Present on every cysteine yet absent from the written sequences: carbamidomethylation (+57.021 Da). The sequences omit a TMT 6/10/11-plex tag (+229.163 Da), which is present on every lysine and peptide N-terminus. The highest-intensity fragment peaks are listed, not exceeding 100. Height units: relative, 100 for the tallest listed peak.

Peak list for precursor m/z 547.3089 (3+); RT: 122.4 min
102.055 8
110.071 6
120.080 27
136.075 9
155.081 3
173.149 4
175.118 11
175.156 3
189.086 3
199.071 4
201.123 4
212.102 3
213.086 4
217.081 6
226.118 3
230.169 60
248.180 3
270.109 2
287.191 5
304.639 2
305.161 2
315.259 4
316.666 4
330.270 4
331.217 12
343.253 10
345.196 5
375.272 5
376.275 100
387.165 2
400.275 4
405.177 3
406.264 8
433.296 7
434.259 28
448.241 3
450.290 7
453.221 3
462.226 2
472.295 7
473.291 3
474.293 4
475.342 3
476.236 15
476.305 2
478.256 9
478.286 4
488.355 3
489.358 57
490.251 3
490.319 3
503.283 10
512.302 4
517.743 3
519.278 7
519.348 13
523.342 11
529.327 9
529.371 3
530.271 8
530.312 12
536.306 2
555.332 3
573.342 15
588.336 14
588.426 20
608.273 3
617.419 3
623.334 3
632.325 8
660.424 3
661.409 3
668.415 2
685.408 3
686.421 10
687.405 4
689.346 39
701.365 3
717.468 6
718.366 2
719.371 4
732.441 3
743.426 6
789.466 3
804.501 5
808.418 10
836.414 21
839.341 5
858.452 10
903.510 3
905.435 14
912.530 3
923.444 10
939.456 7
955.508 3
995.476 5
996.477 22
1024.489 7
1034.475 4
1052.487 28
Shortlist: {"LCEGFSEVLK": "99%"}
Formula: C68[13C]8H124N14[15N]2O21S; Calculated monoisotopic mass: 1638.9057 Da; Precursor mass error: -0.5 ppm; Matched intensity: 51%; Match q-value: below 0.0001; Protein match: CHCH domain-containing protein (CHCHD2, A0ABI7XXQ6); Protein's organism: Felis catus; Neutral mass: 1638.905 Da; Order not fixed by the main ion series: none
Assigned peaks: {"102.055": "imm. E", "120.080": "imm. F", "189.086": "internal-SE-CO", "199.071": "internal-SE-H2O", "217.081": "internal-SE", "230.169": "cleaved tag", "315.259": "a1", "343.253": "b1", "376.275": "y1", "489.358": "y2", "503.283": "b2", "588.426": "y3", "632.325": "b3", "689.346": "b4", "717.468": "y4", "804.501": "y5", "808.418": "a5", "836.414": "b5", "905.435": "b6-H2O", "923.444": "b6", "1024.489": "a7", "1034.475": "b7-H2O", "1052.487": "b7"}

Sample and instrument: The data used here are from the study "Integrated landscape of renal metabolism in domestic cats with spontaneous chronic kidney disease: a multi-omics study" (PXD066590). This sample is of Felis catus origin. Conditions of this sample: material: kidney cortex. Proteins were subjected to digestion with trypsin. The peptides were measured on Orbitrap Fusion Lumos.